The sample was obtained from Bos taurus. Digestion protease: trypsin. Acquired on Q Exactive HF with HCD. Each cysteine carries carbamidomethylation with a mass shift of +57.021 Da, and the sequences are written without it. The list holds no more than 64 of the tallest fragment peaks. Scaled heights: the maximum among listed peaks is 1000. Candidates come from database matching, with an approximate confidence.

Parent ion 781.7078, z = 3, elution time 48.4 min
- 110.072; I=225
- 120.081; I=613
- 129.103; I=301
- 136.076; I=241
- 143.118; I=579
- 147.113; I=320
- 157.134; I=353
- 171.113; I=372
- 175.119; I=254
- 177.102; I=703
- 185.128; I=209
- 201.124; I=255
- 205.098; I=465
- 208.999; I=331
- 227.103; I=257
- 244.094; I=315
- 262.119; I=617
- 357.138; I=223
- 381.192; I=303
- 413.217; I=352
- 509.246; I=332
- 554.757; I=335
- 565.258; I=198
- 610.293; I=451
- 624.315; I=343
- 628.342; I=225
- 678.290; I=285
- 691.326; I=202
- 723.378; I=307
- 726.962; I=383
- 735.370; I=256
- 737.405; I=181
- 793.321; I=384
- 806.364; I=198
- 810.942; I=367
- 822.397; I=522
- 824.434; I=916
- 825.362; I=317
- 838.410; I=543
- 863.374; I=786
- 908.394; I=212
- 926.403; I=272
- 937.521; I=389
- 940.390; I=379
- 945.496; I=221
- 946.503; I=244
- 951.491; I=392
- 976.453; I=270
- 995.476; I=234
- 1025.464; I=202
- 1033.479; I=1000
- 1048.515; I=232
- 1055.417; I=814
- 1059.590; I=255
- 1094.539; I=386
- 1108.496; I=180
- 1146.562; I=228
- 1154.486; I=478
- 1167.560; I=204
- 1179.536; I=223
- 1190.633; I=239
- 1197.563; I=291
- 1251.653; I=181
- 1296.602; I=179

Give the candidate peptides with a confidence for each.
ALCN(deam)HEVTVTAIGIGDMFHEK
Match confidence: 95%
Other contenders: none in contention

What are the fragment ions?
immonium H: 110.072
immonium F: 120.081
y1-H2O: 129.103
y1: 147.113
a2: 157.134
b2: 185.128
y3: 413.217
b10-H2O^2+: 554.757
y5: 691.326
y6: 806.364
b7: 825.362
y7: 863.374
b8-H2O: 908.394
b8: 926.403
y8: 976.453
b9: 1025.464
y9: 1033.479
b10-H2O: 1108.496
y10: 1146.562
b11-H2O: 1179.536
b11: 1197.563

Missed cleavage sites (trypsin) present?
Zero.

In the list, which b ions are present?
b2, b7, b8, b9 and b11.

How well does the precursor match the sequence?
The error is -0.8 ppm, given a calculated m/z of 781.7084.

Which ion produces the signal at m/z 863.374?
m/z 863.374, ion y7, the last 7 residues (GDMFHEK), charge 1+.